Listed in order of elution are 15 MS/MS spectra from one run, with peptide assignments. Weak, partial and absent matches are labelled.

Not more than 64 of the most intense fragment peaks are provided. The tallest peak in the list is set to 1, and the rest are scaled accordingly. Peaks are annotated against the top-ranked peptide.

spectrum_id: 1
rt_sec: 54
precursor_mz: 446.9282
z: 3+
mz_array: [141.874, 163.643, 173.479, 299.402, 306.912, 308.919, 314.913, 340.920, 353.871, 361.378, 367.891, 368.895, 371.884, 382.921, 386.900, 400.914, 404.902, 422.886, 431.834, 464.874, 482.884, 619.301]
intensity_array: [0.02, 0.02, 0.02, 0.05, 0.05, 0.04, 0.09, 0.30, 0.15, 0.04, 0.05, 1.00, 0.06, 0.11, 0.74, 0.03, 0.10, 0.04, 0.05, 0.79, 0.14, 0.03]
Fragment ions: nothing assigned
Hits: unknown
Observed mass: 1337.763 Da

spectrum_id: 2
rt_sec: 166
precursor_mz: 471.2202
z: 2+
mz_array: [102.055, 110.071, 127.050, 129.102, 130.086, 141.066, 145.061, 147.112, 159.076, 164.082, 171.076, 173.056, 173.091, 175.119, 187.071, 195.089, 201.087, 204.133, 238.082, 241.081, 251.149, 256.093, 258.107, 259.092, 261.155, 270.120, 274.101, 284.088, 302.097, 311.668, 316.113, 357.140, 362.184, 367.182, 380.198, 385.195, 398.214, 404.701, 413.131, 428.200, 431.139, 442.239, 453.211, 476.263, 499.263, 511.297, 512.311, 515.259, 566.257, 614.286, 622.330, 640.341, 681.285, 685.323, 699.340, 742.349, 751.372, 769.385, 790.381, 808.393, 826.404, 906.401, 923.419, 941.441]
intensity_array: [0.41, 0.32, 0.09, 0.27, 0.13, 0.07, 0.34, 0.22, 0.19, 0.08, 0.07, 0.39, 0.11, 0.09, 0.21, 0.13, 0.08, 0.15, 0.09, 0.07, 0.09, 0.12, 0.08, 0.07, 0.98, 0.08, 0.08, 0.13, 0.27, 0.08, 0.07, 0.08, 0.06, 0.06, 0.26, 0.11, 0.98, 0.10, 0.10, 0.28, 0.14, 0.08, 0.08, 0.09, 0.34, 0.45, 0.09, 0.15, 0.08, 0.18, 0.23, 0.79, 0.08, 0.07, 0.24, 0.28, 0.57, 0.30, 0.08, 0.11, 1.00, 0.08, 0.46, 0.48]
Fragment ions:
E immonium 102.055
a2 145.061
b2 173.056
y1 175.119
a3 274.101
b3-H2O 284.088
b3 302.097
y6-H2O++ 311.668
y7++ 385.195
y8-H2O++ 404.701
y6-H2O 622.330
y6 640.341
y7-H2O 751.372
y7 769.385
y8-H2O 808.393
y8 826.404
Hits:
1. DGEPVPGDR | tentative
Observed mass: 940.426 Da

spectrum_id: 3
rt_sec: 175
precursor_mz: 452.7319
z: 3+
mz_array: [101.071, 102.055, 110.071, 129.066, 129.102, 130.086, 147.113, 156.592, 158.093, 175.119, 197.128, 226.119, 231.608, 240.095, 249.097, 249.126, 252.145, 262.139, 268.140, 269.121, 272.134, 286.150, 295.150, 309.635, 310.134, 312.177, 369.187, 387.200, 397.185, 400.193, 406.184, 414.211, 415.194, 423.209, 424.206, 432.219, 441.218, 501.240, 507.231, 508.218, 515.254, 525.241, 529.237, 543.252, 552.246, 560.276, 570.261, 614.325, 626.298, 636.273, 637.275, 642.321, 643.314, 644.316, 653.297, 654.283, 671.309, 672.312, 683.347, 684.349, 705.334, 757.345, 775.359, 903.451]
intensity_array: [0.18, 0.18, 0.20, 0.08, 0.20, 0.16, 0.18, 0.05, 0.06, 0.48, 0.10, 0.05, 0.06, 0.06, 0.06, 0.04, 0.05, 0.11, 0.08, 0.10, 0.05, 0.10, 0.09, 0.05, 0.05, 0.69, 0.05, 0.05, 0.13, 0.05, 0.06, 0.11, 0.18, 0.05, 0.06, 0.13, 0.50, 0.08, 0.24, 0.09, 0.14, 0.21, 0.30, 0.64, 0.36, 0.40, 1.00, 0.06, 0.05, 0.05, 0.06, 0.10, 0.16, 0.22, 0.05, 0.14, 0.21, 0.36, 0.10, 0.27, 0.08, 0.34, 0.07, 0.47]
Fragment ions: nothing assigned
Hits: no peptide assigned
Observed mass: 1355.174 Da

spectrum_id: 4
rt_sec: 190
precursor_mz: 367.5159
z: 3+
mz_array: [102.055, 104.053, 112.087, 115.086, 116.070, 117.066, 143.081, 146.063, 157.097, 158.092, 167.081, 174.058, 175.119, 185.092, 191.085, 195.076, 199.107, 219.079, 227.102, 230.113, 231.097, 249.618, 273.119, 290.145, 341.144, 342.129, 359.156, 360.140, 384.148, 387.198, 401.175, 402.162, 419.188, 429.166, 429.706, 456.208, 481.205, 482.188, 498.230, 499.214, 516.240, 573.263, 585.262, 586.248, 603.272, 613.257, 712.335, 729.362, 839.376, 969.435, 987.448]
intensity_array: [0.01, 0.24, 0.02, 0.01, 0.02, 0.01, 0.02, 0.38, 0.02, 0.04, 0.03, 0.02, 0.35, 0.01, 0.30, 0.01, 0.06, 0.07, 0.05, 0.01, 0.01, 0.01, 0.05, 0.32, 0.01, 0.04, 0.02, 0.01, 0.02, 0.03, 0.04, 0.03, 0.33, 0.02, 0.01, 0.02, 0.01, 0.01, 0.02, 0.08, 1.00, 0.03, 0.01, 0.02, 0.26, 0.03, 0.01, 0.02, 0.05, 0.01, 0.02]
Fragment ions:
E immonium 102.055
R-NH3 immonium 112.087
y1-NH3 158.092
y1 175.119
y2-NH3 273.119
y2 290.145
y3 387.198
y7++ 429.706
int(ERPD) 498.230
y6-NH3 712.335
y6 729.362
y8-H2O 969.435
y8 987.448
Hits:
1. IEEGERPDR | tentative
2. IEEGREPDR | speculative
Observed mass: 1099.526 Da

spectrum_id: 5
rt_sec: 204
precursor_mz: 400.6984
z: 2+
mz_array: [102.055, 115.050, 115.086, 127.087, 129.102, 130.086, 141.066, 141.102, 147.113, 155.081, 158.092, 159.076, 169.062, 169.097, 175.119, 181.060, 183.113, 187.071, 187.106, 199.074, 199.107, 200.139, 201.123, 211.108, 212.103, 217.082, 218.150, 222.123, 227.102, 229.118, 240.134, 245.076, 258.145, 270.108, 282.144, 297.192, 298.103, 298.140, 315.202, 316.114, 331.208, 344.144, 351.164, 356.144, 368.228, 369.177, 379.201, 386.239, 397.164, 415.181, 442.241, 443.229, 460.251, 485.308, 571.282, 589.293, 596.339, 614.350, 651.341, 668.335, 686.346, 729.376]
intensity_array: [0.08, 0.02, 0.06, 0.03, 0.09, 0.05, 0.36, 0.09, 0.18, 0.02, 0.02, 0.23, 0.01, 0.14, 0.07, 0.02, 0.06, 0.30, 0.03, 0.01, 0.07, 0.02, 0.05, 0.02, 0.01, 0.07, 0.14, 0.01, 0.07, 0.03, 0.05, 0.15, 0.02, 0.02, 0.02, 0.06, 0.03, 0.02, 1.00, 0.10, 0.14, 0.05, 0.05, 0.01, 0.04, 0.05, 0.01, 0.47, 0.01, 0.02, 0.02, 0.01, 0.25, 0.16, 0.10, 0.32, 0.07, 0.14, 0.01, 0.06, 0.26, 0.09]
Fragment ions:
E immonium 102.055
b2 115.050
y1-NH3 158.092
y1 175.119
b3 212.103
y3 331.208
int(PEE) 356.144
y4-H2O 442.241
y4-NH3 443.229
y4 460.251
y5-H2O 571.282
y5 589.293
y6-H2O 668.335
y6 686.346
Hits:
1. GGPEEGVR | good
Matched intensity: 22%
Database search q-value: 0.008
Observed mass: 799.382 Da
Stretches of unproven order: G6-V7
Likely interfering peptide: ADEVAPAK/2 at m/z 400.71, with y1 147.113, b2 187.071, y2 218.150, y3 315.202, b3 316.114, y4 386.239, b4 415.181, y5 485.308, y6 614.350, y7 729.376

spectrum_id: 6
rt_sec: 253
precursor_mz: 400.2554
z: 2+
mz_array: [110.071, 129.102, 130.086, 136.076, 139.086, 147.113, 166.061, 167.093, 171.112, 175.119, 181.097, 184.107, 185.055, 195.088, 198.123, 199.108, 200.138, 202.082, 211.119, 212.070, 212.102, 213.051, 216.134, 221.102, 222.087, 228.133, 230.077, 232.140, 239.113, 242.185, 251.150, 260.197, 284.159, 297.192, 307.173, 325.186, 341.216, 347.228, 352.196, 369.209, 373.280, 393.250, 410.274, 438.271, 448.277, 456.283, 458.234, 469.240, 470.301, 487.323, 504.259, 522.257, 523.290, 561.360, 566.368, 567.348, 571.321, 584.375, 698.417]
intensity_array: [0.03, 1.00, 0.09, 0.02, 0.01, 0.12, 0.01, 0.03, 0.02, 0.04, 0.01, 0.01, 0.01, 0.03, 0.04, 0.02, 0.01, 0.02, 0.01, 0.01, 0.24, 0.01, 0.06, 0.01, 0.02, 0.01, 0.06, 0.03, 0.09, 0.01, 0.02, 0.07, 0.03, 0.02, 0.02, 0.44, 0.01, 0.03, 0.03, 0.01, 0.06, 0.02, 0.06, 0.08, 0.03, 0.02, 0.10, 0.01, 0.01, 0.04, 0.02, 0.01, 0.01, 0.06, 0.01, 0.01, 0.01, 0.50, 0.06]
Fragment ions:
y1-H2O 129.102
y1-NH3 130.086
y1 147.113
b2-H2O 198.123
b2-NH3 199.108
b2 216.134
y2-H2O 242.185
y2 260.197
int(PNL) 325.186
int(NLL) 341.216
y3 373.280
int(PNLL) 438.271
y4-NH3 470.301
y4 487.323
b5-NH3 523.290
y5-NH3 567.348
y5 584.375
Hits:
1. SKPNLLK | good
Matched intensity: 66%
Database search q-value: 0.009
Observed mass: 798.496 Da
Stretches of unproven order: S1-K2

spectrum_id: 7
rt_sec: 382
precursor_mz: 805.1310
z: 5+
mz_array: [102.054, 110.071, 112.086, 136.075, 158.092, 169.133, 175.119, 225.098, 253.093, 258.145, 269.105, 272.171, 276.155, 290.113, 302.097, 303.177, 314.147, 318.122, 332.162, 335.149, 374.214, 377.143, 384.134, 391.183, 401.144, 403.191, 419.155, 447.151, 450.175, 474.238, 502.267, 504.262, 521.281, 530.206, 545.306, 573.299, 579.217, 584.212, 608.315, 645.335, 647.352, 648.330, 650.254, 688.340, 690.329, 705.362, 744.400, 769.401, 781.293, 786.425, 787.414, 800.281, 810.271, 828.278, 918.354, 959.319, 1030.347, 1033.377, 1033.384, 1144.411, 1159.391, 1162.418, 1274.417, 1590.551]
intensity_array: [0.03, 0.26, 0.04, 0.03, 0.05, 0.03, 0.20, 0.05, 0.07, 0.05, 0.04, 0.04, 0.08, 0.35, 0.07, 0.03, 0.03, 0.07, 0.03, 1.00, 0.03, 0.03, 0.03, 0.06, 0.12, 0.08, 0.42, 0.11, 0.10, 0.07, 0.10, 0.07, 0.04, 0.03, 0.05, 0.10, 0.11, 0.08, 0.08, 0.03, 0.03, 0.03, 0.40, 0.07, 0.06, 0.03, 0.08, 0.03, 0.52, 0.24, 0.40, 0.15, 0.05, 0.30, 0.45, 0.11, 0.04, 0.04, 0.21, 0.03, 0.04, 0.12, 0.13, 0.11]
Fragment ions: nothing assigned
Hits: unassigned
Observed mass: 4020.619 Da

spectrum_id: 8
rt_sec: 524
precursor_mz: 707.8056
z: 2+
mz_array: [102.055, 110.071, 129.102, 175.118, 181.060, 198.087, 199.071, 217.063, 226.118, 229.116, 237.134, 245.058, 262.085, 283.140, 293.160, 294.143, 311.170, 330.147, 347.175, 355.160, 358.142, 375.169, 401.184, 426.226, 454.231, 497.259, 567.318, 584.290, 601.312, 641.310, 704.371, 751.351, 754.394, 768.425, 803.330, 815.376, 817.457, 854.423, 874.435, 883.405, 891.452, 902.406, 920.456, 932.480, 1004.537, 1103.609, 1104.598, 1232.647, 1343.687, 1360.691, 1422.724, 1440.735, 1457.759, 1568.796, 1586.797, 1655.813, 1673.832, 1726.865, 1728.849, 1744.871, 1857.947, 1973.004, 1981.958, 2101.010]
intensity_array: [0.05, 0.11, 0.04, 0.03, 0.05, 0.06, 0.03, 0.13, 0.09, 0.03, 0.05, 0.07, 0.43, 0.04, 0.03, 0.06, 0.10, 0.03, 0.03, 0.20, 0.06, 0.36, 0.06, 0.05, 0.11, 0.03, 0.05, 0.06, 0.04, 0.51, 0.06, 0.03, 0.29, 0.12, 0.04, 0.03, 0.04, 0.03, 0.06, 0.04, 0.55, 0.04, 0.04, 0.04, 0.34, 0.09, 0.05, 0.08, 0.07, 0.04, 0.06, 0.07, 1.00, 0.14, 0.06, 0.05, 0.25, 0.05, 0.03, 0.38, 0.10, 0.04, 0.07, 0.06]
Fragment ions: nothing assigned
Hits: no confident match
Observed mass: 1413.597 Da

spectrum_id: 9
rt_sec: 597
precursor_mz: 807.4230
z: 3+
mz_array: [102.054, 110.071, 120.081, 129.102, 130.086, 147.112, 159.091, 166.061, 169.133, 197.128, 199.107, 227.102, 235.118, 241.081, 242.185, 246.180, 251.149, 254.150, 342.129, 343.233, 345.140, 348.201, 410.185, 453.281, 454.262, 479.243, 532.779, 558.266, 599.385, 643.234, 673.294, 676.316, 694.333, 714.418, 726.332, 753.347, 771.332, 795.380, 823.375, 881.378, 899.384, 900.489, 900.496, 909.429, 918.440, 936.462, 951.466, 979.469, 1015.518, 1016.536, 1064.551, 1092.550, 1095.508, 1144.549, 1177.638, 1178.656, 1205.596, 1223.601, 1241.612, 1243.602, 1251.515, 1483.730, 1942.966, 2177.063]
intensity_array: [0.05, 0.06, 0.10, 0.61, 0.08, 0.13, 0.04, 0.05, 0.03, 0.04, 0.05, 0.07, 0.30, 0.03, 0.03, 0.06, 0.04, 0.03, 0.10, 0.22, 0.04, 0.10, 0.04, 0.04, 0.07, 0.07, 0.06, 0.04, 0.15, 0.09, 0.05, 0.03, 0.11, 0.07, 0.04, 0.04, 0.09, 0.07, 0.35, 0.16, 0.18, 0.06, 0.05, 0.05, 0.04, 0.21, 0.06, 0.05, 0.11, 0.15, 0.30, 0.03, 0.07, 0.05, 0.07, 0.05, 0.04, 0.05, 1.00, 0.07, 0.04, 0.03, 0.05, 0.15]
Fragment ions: nothing assigned
Hits: unidentified
Observed mass: 2419.247 Da
A peptide near this m/z would explain some peaks: IKPHLMSQELPEDWDKQPVK/3 at m/z 806.76, with y1 147.112, b2 242.185, y2 246.180, y3 343.233, y5 599.385, y6 714.418, y7 900.496, y8 1015.518, b9 1064.551, b10 1177.638, y10 1241.612, y16 1942.966, y18 2177.063

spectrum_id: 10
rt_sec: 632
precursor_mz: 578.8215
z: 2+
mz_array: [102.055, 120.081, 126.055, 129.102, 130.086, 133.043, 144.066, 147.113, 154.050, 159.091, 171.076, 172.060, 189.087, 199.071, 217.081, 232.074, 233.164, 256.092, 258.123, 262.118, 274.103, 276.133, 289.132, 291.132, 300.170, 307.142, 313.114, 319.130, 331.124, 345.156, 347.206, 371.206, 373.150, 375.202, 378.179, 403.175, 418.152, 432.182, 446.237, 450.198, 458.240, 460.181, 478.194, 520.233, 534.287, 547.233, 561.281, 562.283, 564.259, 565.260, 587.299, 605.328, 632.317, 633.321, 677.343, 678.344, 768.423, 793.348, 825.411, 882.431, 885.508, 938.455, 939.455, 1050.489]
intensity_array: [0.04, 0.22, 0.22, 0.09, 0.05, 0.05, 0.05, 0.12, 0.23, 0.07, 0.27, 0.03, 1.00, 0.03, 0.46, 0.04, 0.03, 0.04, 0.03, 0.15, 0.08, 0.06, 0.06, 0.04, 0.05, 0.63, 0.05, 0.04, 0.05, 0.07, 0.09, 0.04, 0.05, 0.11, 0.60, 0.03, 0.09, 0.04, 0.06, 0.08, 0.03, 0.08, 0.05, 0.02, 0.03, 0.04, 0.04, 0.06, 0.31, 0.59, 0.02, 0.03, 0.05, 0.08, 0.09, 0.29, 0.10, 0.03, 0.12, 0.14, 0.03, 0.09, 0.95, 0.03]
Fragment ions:
E immonium 102.055
F immonium 120.081
y1-H2O 129.102
y1-NH3 130.086
y1 147.113
b3-H2O 256.092
b3 274.103
b5-H2O 450.198
b6 565.260
b7 678.344
b8 825.411
b9 882.431
Hits:
1. SGEPPPLFGKK | speculative
Observed mass: 1155.628 Da

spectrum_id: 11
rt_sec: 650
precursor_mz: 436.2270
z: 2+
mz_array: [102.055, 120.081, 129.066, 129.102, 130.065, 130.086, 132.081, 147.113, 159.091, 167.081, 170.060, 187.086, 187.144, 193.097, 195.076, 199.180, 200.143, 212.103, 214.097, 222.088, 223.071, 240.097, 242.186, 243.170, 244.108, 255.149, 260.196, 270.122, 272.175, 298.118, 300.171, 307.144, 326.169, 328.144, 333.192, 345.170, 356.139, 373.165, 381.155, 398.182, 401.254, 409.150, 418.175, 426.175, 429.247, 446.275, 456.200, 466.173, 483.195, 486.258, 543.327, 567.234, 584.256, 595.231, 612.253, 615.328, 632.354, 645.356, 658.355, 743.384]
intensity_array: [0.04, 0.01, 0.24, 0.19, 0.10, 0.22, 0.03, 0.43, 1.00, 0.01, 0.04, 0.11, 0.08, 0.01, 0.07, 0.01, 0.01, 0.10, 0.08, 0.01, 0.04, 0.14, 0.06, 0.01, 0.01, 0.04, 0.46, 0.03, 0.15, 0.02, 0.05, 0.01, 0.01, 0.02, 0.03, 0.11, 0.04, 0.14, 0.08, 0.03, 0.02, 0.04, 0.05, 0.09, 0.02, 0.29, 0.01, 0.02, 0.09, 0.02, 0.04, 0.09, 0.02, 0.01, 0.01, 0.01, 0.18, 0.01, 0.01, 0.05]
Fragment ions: nothing assigned
Hits: unknown
Observed mass: 870.439 Da

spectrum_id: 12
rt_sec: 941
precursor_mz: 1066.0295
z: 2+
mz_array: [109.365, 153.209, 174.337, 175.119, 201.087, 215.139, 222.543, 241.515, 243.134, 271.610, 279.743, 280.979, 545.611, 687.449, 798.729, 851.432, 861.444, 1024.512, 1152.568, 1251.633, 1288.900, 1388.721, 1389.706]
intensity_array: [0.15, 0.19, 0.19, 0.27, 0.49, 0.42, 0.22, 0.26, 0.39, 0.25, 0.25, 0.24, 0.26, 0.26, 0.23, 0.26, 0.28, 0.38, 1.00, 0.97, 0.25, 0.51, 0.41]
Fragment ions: nothing assigned
Hits: no reliable match
Observed mass: 2130.044 Da

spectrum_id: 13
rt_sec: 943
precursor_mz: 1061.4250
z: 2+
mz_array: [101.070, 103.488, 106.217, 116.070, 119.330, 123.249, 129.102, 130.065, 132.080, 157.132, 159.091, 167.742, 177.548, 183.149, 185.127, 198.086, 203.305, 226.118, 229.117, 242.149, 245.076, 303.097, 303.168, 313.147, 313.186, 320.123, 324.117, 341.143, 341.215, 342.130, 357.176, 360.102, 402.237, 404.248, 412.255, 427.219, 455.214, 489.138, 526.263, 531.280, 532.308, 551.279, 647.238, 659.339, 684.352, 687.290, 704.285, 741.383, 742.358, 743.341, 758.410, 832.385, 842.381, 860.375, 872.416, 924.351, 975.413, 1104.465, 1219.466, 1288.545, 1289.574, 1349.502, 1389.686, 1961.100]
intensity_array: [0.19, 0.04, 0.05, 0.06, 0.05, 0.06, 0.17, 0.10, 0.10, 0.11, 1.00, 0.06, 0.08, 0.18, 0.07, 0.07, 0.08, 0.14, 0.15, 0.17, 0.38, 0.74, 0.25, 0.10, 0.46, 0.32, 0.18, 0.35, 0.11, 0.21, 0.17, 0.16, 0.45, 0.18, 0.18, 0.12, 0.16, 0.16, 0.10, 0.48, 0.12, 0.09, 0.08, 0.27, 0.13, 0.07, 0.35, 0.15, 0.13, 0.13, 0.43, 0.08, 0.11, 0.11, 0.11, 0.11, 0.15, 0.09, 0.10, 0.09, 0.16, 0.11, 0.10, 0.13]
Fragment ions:
Q immonium 101.070
W immonium 159.091
b2 245.076
y2 320.123
b3-H2O 324.117
b3 342.130
a4 427.219
b4 455.214
Hits:
1. EDPLPQDSFEGVDEDEWD | tentative
Observed mass: 2120.835 Da

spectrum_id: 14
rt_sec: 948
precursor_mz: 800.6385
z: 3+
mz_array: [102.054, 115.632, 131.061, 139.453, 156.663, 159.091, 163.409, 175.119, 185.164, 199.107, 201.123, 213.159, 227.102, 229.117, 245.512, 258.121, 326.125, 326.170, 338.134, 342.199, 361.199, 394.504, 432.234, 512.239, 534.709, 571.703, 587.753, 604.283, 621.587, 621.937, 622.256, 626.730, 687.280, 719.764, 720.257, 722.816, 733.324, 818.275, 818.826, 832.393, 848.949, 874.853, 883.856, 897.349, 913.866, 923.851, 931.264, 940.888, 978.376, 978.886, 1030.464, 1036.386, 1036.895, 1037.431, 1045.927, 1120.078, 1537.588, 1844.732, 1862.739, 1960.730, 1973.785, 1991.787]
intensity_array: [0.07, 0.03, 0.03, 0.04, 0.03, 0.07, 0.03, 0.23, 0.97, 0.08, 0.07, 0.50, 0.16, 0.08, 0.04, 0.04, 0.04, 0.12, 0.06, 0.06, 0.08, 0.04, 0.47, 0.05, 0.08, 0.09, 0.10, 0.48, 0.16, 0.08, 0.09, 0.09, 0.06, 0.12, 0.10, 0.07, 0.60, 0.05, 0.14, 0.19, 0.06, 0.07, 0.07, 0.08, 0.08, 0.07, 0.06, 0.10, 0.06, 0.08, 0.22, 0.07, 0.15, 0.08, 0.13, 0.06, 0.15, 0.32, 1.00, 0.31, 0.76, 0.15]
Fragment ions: nothing assigned
Hits: no peptide assigned
Observed mass: 2398.894 Da

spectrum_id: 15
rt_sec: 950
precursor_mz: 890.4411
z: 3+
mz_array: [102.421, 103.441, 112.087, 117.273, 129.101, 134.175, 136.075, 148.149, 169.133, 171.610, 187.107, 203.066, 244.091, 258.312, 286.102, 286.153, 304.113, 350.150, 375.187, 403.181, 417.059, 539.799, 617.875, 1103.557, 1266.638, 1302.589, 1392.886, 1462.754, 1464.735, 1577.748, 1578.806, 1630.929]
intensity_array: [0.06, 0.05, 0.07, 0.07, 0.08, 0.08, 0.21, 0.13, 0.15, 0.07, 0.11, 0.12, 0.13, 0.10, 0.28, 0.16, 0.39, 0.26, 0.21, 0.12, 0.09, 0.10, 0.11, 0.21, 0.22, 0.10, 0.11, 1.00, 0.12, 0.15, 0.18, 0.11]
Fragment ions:
R-NH3 immonium 112.087
y1-H2O 129.101
Y immonium 136.075
int(SD) 203.066
int(QD) 244.091
b3-H2O 286.102
int(WV) 286.153
b3 304.113
int(YW) 350.150
a4 375.187
b4 403.181
y9 1103.557
y10 1266.638
y12 1462.754
Hits:
1. TSDVYWVLQDPVYEDLLSENRK | tentative
Observed mass: 2668.301 Da

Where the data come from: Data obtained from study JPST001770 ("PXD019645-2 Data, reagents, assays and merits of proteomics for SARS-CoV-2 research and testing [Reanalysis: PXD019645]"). Enzymatic digestion was performed using trypsin. Instrument: Orbitrap Fusion Lumos.